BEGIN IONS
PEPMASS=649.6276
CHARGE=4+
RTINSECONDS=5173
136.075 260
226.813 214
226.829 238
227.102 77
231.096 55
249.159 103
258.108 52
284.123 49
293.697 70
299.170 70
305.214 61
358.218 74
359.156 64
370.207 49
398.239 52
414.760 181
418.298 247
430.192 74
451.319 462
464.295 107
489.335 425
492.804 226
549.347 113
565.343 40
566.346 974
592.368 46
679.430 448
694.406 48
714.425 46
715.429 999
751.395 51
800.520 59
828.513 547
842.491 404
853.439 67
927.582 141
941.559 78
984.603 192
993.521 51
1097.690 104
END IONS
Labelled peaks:
mz,ion
451.319,y1 +K[TMTpro]
566.346,y2 +D
679.430,y3 +I
842.491,y4 +Y
941.559,y5 +V
418.298,b1 +[TMTpro]-I
489.335,b2 +A
715.429,b4 +PE
828.513,b5 +I
927.582,b6 +V
984.603,b7 +G
1097.690,b8 +L
800.520,a5
227.102,int. PE
231.096,int. TE
258.108,int. EQ
299.170,int. GLQ
359.156,int. TEQ
370.207,int. GLQA
398.239,int. VGLQ
430.192,int. QATE
136.075,imm Y
305.214,intact tag
Ranked matches:
#1 [TMTpro]-IAPEIVGLQATEQVYIDK[TMTpro] (0.99)
Chemical formula: C106[13C]14H197N23[15N]4O35
Mass error: -0.1 ppm
Intensity explained: 77%
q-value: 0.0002
Source protein: Enolase (eno, Q6MPQ2)
Observed mass: 2594.481 Da
Order taken from the database: P3-E4, Q9-Q13

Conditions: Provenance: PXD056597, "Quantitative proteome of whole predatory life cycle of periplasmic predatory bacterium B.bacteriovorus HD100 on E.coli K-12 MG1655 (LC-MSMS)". Taxon: Bdellovibrio bacteriovorus HD100. Conditions of this sample: strain: HD100 and K-12 MG1655; material: cell pellet; genotype: wild type; medium: Ca/HEPES buffer. The proteins were cleaved with trypsin. Instrument | Orbitrap Fusion Lumos.